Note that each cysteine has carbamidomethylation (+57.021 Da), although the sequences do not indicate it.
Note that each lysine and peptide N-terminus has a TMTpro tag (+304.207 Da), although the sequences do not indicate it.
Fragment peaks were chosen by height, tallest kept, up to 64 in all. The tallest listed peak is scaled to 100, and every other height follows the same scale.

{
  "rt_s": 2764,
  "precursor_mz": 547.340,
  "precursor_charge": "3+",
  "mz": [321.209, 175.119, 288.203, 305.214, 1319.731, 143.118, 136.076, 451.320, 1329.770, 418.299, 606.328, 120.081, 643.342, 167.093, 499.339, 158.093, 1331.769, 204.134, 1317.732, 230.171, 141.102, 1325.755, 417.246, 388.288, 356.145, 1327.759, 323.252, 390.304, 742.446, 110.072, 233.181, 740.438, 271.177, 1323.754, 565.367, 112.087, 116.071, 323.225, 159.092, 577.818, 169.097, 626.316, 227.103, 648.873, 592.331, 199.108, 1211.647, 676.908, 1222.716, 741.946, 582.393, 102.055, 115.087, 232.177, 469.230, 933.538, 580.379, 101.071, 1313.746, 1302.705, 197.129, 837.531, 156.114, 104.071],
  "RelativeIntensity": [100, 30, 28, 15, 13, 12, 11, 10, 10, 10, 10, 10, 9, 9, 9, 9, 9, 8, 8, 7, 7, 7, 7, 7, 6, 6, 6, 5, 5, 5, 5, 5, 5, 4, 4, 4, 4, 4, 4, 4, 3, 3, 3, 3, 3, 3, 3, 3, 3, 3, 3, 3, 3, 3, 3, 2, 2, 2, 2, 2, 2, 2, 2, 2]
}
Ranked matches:
#1 IFKPEELR	firm
PTMs: only the fixed ones
Chemical formula: C64[13C]14H128N14[15N]4O19
Calculated mass: 1638.9954 Da
Matched intensity: 33%
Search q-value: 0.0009
Fragment assignments: 175.119 (y1), 288.203 (y2), 417.246 (y3), 643.342 (y5), 1222.716 (y7), 418.299 (b1), 565.367 (b2), 499.339 (b3++), 676.908 (b6++), 158.093 (y1-NH3), 271.177 (y2-NH3), 626.316 (y5-NH3), 390.304 (a1), 356.145 (PEE internal), 469.230 (PEEL internal), 102.055 (immonium E), 112.087 (immonium R-NH3), 120.081 (immonium F), 305.214 (cleaved tag)

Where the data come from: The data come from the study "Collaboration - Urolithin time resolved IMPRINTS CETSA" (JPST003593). Sample from Homo sapiens. Sample conditions: strain: HEK293; material: cells; fraction: 18. Digestion enzyme: trypsin. Instrument = Q Exactive; fragmentation = HCD.